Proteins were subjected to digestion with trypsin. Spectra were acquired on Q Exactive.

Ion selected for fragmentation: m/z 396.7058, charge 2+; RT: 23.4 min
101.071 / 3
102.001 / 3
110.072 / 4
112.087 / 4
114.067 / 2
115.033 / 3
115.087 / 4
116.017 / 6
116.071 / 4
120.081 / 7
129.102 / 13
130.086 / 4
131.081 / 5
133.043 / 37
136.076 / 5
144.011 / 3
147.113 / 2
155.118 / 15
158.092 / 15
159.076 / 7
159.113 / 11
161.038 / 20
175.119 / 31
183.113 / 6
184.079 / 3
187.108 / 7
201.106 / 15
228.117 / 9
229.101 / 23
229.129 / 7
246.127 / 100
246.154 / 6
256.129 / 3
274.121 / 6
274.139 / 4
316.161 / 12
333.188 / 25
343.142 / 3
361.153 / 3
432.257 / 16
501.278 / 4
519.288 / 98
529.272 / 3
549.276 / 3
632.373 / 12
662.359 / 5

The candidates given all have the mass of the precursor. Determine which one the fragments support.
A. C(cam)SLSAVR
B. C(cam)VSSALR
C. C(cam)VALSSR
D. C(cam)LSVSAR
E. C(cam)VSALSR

D

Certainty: high, 99%
Explained peaks: 175.119 y1, 246.154 y2, 333.188 y3, 432.257 y4, 519.288 y5, 632.373 y6, 274.121 b2, 361.153 b3, 158.092 y1-NH3, 229.129 y2-NH3, 316.161 y3-NH3, 501.278 y5-H2O, 343.142 b3-H2O, 133.043 a1, 246.127 a2, 131.081 int. SA-CO, 159.076 int. SA, 159.113 int. SV-CO, 187.108 int. SV, 256.129 int. SVS-H2O, 274.139 int. SVS, 112.087 imm. R-NH3